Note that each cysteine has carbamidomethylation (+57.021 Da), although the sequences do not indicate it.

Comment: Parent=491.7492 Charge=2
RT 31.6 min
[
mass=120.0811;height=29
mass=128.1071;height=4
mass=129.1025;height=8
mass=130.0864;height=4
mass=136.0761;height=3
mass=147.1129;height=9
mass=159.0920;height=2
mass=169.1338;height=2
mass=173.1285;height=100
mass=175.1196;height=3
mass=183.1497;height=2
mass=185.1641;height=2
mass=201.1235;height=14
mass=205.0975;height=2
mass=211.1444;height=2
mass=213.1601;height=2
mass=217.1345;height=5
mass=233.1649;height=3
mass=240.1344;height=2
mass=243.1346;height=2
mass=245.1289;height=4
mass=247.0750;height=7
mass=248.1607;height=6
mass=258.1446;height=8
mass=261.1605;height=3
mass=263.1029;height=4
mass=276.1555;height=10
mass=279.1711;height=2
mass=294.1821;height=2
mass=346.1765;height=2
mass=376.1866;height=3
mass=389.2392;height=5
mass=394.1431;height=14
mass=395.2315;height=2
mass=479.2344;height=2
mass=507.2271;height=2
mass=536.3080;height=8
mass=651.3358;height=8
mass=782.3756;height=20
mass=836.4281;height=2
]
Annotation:
immonium F 120.0811
y1-H2O 129.1025
y1-NH3 130.0864
y1 147.1129
a2 173.1285
b2 201.1235
FL-CO internal 233.1649
LE internal 243.1346
MD internal 247.0750
y2-H2O 258.1446
FL internal 261.1605
DF internal 263.1029
y2 276.1555
DFL internal 376.1866
y3 389.2392
MDF internal 394.1431
LMDF internal 507.2271
y4 536.3080
y5 651.3358
y6 782.3756
Shortlist: {"SLMDFLEK": "high"}
Mass error: -0.3 ppm
Cleavages seen: 6 of 7
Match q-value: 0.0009
Precursor neutral mass: 981.484 Da
Order not shown by the fragments: S1-L2

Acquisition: The proteins underwent trypsin digestion. Spectra were acquired on Q Exactive.